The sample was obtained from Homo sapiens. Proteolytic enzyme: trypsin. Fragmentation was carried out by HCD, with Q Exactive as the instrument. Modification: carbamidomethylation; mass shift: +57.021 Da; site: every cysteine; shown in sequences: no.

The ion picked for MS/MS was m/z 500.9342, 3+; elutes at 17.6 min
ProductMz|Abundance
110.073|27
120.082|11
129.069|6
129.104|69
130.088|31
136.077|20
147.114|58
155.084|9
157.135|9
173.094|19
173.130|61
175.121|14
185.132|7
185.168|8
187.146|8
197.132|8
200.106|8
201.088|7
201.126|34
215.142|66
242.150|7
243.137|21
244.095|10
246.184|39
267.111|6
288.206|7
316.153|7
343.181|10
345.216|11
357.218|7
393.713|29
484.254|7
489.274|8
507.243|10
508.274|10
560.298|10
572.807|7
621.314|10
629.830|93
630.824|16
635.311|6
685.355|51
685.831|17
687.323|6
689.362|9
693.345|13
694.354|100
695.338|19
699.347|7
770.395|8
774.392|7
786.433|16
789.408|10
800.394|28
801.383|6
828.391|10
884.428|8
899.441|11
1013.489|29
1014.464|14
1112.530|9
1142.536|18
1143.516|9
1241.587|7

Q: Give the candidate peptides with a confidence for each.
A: LENERGELANEVK
ID confidence: 0.99

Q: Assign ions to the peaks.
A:
| m/z | ion |
|---|---|
| 129.10 | y1-H2O+ |
| 130.09 | y1-NH3+ |
| 147.11 | y1+ |
| 157.14 | int. LA-CO |
| 185.13 | int. LA |
| 215.14 | a2+ |
| 243.14 | b2+ |
| 244.10 | int. EN |
| 246.18 | y2+ |
| 357.22 | y3-H2O+ |
| 489.27 | y4+ |
| 572.81 | y10++ |
| 621.31 | y11-NH3++ |
| 629.83 | y11++ |
| 685.36 | y12-H2O++ |
| 685.83 | y12-NH3++ |
| 694.35 | y12++ |
| 699.35 | b6+ |
| 800.39 | a7+ |
| 828.39 | b7+ |

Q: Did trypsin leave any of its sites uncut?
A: 1: after R5.

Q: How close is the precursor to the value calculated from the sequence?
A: A theoretical m/z of 500.9266 puts the error at +15.2 ppm.

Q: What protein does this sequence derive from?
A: Myosin-9 (MYH9, P35579), residues 1222 to 1234.

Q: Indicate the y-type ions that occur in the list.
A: y1, y2, y4, y10, y11 and y12.